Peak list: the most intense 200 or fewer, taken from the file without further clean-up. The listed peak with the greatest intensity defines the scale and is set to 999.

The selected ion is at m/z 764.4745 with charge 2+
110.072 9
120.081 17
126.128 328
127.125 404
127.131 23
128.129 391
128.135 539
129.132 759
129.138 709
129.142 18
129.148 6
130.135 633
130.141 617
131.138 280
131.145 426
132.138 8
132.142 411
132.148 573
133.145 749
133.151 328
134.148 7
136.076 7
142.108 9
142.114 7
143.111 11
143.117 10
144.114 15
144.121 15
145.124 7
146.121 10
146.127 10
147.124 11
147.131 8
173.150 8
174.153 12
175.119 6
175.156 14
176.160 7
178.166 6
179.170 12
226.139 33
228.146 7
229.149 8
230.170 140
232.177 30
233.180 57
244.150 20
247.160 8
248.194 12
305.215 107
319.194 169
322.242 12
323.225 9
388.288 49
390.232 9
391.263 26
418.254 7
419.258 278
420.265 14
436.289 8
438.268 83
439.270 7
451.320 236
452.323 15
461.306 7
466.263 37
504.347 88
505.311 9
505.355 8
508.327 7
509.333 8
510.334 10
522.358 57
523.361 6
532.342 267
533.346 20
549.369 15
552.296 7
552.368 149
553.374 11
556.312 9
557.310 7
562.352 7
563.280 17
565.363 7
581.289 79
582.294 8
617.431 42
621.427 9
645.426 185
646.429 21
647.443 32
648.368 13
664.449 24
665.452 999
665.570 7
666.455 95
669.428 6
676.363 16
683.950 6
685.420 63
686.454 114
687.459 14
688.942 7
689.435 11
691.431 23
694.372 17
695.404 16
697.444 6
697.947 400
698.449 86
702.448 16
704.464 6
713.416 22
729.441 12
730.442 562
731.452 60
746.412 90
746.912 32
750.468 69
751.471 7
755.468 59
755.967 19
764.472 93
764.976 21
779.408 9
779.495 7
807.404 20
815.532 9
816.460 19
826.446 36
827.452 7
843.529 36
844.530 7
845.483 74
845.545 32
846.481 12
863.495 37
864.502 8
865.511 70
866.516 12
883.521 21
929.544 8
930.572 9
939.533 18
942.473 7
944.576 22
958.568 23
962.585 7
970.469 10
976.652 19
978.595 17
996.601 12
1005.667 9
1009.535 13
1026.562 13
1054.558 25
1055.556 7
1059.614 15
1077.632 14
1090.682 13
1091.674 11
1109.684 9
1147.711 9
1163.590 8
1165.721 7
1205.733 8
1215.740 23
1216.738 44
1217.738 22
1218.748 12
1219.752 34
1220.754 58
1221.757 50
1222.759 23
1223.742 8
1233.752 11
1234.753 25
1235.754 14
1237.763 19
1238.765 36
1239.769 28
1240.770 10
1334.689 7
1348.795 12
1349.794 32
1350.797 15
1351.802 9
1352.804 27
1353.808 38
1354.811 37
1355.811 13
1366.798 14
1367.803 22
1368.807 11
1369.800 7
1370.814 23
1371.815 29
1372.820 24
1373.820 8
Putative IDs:
#1 [TMTpro]-NLLW[Dioxidation]ITK[TMTpro] (unlikely)
#2 [TMTpro]-NLLW[Dioxidation]LTK[TMTpro] (unlikely)
#3 [TMTpro]-NLIW[Dioxidation]LTK[TMTpro] (unlikely)
The I/L forms fit the peaks equally well.
Explained peaks for the leading candidate: y1+ at 451.320, y2+ at 552.368, y3+ at 665.452, y4+ at 883.521, y5+ at 996.601, y6+ at 1109.684, b1+ at 419.258, b2+ at 532.342, b3+ at 645.426, b4+ at 863.495, b6+ at 1077.632, y3-H2O+ at 647.443, y4-H2O+ at 865.511, y5-H2O+ at 978.595, b4-H2O+ at 845.483, b5-H2O+ at 958.568, b6-H2O+ at 1059.614, a1+ at 391.263, a2+ at 504.347, a3+ at 617.431, parent-H2O++ at 755.468, parent++ at 764.472, intact tag at 305.215, reporter ion at 126.128, reporter ion at 127.125, reporter ion at 127.131, reporter ion at 128.129, reporter ion at 128.135, reporter ion at 129.132, reporter ion at 129.138, reporter ion at 129.142, reporter ion at 130.135, reporter ion at 130.141, reporter ion at 131.138, reporter ion at 131.145, reporter ion at 132.138, reporter ion at 132.142, reporter ion at 132.148, reporter ion at 133.145, reporter ion at 133.151, reporter ion at 134.148, b1+ isotope at 420.265, y1+ isotope at 452.323, a2+ isotope at 505.355, b2+ isotope at 533.346, y2+ isotope at 553.374, b3+ isotope at 646.429, y3+ isotope at 666.455, parent-H2O++ isotope at 755.967, parent++ isotope at 764.976, b4-H2O+ isotope at 846.481, b4+ isotope at 864.502, y4-H2O+ isotope at 866.516

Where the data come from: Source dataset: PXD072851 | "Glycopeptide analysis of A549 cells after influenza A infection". Sample conditions: organism: Homo sapiens; influenza A virus; strain: A549; material: cells; fraction: F14. Proteins were cut into peptides with trypsin. Acquired with HCD fragmentation.